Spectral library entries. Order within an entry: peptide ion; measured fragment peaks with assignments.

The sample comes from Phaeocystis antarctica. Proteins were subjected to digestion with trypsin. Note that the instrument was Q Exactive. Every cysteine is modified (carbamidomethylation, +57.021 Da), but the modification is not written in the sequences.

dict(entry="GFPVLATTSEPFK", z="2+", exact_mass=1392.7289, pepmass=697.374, ms2=[(101.071,24),(102.055,18,"imm. E"),(104.053,14),(110.072,17),(115.087,8),(120.081,100,"imm. F"),(129.102,31,"y1-18"),(130.086,12,"y1-17"),(136.076,29),(143.118,8),(147.113,28,"y1"),(155.118,17),(157.134,32),(159.092,19),(169.097,7),(169.134,56),(171.113,10),(173.093,7),(173.128,12),(175.119,29),(177.102,14,"a2"),(183.113,8),(183.150,14),(185.129,33),(185.165,8),(187.071,6),(197.128,39),(199.071,10),(199.108,9),(199.180,7),(201.088,12),(201.123,21),(203.121,16),(211.144,8),(215.140,8),(217.081,8),(217.134,6),(218.150,7),(227.103,9),(233.165,8),(243.134,7),(244.093,7),(245.128,7),(259.092,11),(263.104,10),(276.167,7),(302.150,9,"b3"),(310.212,11,"int(PVL)"),(314.169,7),(326.171,10),(330.129,8),(345.141,11),(391.234,29,"y3"),(400.256,11),(653.287,7),(809.404,15,"y7"),(817.474,8),(818.487,16),(822.424,8),(880.440,17,"y8"),(913.438,11),(935.506,7),(993.525,27,"y9"),(994.515,10)])
Estimated probability: 0.99

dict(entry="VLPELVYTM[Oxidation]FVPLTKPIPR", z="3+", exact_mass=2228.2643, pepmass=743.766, ms2=[(159.076,12),(159.090,5),(171.111,5),(175.118,11,"y1"),(183.112,5),(183.148,6),(185.164,22,"a2"),(187.070,9),(187.143,6),(197.127,7),(199.107,18),(200.138,9),(201.122,8),(213.159,8,"b2"),(215.138,8),(227.101,37),(228.133,9),(229.117,6),(230.148,3),(242.148,6),(243.132,7),(249.088,6),(272.171,13,"y2"),(286.138,6),(312.190,6,"int(PLT)"),(315.128,3),(340.185,34,"int(LPE)"),(366.192,6),(385.254,6,"y3"),(396.154,3,"int(TM[Oxidation]F)"),(411.258,8,"a4"),(416.696,8),(428.210,6),(439.256,11,"b4"),(461.298,11,"y8^2"),(482.307,24,"y4"),(533.282,3),(630.283,5),(634.329,3),(658.283,3),(708.402,3,"y12^2"),(711.450,11,"y6"),(729.392,3),(731.380,47),(778.385,6),(789.933,7,"y13^2"),(802.416,24),(850.395,7),(896.018,3,"y15^2"),(897.006,6),(915.491,7),(921.584,100,"y8"),(988.572,20),(997.468,7),(1016.536,6),(1020.646,9,"y9"),(1096.540,3),(1167.719,11,"y10"),(1215.701,7),(1314.763,6,"y11"),(1316.720,3),(1351.805,7,"y12-64"),(1415.837,4),(1514.865,7,"y13-64")])
Estimated probability: 0.90

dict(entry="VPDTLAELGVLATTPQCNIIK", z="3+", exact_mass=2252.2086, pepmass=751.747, ms2=[(155.081,8,"int(AT-18)"),(157.134,9,"int(LA-28)"),(159.092,7),(171.113,12,"int(LG)"),(173.092,7,"int(AT)"),(175.119,12),(185.092,16,"int(PD-28)"),(185.128,7,"int(LA)"),(187.144,26,"y3^2"),(201.123,12),(212.104,7),(213.087,16,"int(PD)"),(215.139,33,"int(TL)"),(219.113,9),(226.118,12,"int(PQ)"),(228.135,11,"int(NI)"),(230.077,9),(230.114,7),(242.150,7),(260.107,8),(260.197,11,"y2"),(268.166,17),(270.108,7),(314.135,12,"int(PDT)"),(386.150,8,"int(PQC)"),(388.165,9,"int(CNI)"),(399.221,7,"int(ELGV)"),(427.219,9,"int(PDTL)"),(436.737,25,"y7^2"),(448.742,10),(470.262,7),(498.267,10),(500.191,16,"int(PQCN)"),(585.282,10),(610.366,16),(613.278,24,"int(PQCNI)"),(627.293,13),(628.305,7),(630.381,8),(647.359,16,"y5"),(726.363,28,"b7"),(740.391,13),(745.419,11),(797.407,13),(839.451,7,"b8"),(858.496,11),(872.466,100,"y7"),(878.460,12,"b9-18"),(896.472,61,"b9"),(929.534,13),(967.529,7),(973.516,19,"y8"),(977.520,8),(995.540,44,"b10"),(1018.577,14),(1019.569,21),(1030.578,26),(1074.567,21,"y9"),(1131.649,7),(1132.662,12),(1141.608,9),(1145.601,18,"y10"),(1158.644,15),(1159.603,7)])
Estimated probability: 0.99